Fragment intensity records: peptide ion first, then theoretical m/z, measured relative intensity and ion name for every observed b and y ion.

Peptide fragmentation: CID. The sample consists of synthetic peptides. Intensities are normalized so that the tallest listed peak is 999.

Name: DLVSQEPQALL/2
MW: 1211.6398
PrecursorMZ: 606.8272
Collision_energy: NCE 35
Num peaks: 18
229.118 51 b2
245.186 69 y2
316.223 19 y3
328.187 77 b3
415.219 24 b4
444.282 13 y4
541.334 999 y5
543.277 149 b5
670.377 210 y6
672.320 294 b6
769.373 10 b7
798.436 38 y7
885.468 117 y8
897.431 50 b8
968.468 228 b9
984.536 17 y9
1081.552 68 b10
1097.620 1 y10

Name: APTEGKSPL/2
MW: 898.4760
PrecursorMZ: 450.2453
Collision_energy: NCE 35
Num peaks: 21
132.102 1 y1
169.097 104 b2
229.155 159 y2
270.145 65 b3
292.656 1 b6(2+)
315.676 34 y6(2+)
316.187 90 y3
336.172 3 b7(2+)
366.200 304 y7(2+)
384.698 101 b8(2+)
399.187 120 b4
414.727 999 y8(2+)
444.282 13 y4
456.209 9 b5
501.303 451 y5
584.304 107 b6
630.346 189 y6
671.336 109 b7
731.393 434 y7
768.389 2 b8
828.446 9 y8

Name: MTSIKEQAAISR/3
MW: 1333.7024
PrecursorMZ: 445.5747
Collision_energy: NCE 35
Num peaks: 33
131.579 1 y2(2+)
175.119 11 y1
188.121 5 y3(2+)
223.640 8 y4(2+)
233.095 198 b2
259.158 10 y5(2+)
262.151 41 y2
281.157 1 b5(2+)
323.188 6 y6(2+)
345.678 3 b6(2+)
375.235 100 y3
387.709 12 y7(2+)
409.707 31 b7(2+)
433.212 22 b4
446.272 4 y4
451.756 51 y8(2+)
480.745 38 b9(2+)
508.298 90 y9(2+)
517.309 43 y5
537.287 20 b10(2+)
551.814 999 y10(2+)
561.307 10 b5
580.803 6 b11(2+)
602.338 902 y11(2+)
645.368 9 y6
690.349 6 b6
774.410 15 y7
818.408 6 b7
889.445 7 b8
902.505 3 y8
960.482 3 b9
1015.589 1 y9
1102.621 1 y10

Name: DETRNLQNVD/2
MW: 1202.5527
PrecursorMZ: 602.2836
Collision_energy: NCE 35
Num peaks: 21
233.113 25 y2
245.077 9 b2
346.124 4 b3
347.156 37 y3
429.209 4 b7(2+)
429.725 4 y7(2+)
475.215 39 y4
480.249 17 y8(2+)
486.231 148 b8(2+)
502.226 22 b4
535.765 999 b9(2+)
544.770 18 y9(2+)
588.299 5 y5
616.269 10 b5
702.342 11 y6
729.353 55 b6
857.411 116 b7
858.443 44 y7
959.490 10 y8
971.454 80 b8
1070.522 2 b9

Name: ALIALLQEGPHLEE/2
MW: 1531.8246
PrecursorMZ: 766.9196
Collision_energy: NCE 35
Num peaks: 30
277.103 13 y2
298.213 59 b3
369.250 140 b4
390.187 15 y3
482.334 235 b5
526.256 13 y9(2+)
527.246 45 y4
572.330 13 b11(2+)
582.798 14 y10(2+)
595.418 355 b6
618.317 48 y11(2+)
624.299 514 y5
628.872 33 b12(2+)
674.859 149 y12(2+)
681.320 999 y6
693.393 428 b13(2+)
723.476 338 b7
731.401 61 y13(2+)
810.363 278 y7
852.519 758 b8
909.540 399 b9
938.421 318 y8
1006.593 7 b10
1051.505 287 y9
1143.652 34 b11
1164.589 127 y10
1235.627 86 y11
1256.736 53 b12
1348.711 12 y12
1385.779 15 b13

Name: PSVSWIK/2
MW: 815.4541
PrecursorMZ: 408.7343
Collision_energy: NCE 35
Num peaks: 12
147.113 163 y1
185.092 293 b2
260.197 80 y2
267.158 15 y4(2+)
284.160 237 b3
371.193 48 b4
446.276 81 y3
533.308 713 y4
557.272 90 b5
632.377 961 y5
670.356 143 b6
719.409 999 y6

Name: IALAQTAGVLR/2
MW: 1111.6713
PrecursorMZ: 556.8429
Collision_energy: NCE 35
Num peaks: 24
175.119 113 y1
185.128 277 b2
258.169 5 y5(2+)
288.203 539 y2
298.213 354 b3
369.250 337 b4
372.722 113 y7(2+)
387.271 137 y3
408.240 17 y8(2+)
444.293 829 y4
464.782 708 y9(2+)
497.308 379 b5
500.301 124 y10(2+)
515.330 622 y5
598.356 199 b6
616.378 873 y6
669.393 252 b7
726.414 134 b8
744.436 999 y7
815.473 856 y8
825.483 372 b9
928.557 470 y9
938.567 162 b10
999.595 58 y10

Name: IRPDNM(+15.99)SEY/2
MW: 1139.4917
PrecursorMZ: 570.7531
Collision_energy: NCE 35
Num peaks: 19
182.081 94 y1
270.192 380 b2
298.661 1 b5(2+)
311.124 16 y2
367.245 2 b3
372.179 42 b6(2+)
398.156 51 y3
415.695 50 b7(2+)
480.216 999 b8(2+)
482.272 68 b4
545.191 20 y4
596.315 36 b5
659.234 31 y5
743.350 142 b6
774.261 1 y6
830.383 120 b7
871.314 607 y7
959.425 409 b8
1027.415 5 y8